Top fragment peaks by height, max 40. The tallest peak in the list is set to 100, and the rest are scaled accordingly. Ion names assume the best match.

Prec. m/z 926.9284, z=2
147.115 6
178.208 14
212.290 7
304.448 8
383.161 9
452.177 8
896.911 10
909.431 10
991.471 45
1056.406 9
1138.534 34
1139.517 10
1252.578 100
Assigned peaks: 991.471 y8 | 1138.534 y9 | 1252.578 y10 | 383.161 b4-H2O
Candidates:
1. EGVDSLNFSELQQAC[Carbamidomethyl]R (60%)

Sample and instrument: The study's record names Spodoptera frugiperda and Trichoplusia ni. Recorded for this sample: strain: High Five; material: cells; extract: tryptic peptides, high pH reversed-phase prefractionated; method: MaxQuant Andromeda peak list, HCD FTMS. The proteins were cleaved with trypsin. Peaks come from MaxQuant's processed lists, in which most multiply charged fragments are given as 1+.